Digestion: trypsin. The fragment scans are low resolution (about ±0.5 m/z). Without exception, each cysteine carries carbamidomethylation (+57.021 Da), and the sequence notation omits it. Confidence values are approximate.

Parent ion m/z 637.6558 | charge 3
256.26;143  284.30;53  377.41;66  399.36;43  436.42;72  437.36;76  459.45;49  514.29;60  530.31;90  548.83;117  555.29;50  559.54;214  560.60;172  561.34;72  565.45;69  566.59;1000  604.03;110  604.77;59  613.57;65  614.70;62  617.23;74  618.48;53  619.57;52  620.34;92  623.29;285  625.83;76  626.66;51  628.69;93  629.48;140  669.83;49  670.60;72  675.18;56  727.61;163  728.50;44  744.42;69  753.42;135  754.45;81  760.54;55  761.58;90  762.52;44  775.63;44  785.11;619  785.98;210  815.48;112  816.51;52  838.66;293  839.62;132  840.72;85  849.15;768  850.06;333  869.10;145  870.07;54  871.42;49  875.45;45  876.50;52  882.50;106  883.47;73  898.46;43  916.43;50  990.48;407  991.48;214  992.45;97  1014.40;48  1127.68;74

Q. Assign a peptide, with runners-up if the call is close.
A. TLKDDLETIEGMKFDR (confidence 99%)

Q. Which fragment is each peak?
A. 437.36 -> y_3 | 565.45 -> y_4 | 753.42 -> y_6 | 377.41 -> y_6++ | 882.50 -> y_7 | 548.83 -> y_9++ | 613.57 -> y_10++ | 669.83 -> y_11++ | 727.61 -> y_12++ | 785.11 -> y_13++ | 849.15 -> y_14++ | 566.59 -> y_14+++ | 815.48 -> b_7 | 916.43 -> b_8 | 869.10 -> b_15++ | 555.29 -> b_5-H2O | 898.46 -> b_8-H2O | 754.45 -> y_6 13C | 816.51 -> b_7 13C | 883.47 -> y_7 13C

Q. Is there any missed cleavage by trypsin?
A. 2, on the C-terminal side of K3 and K13.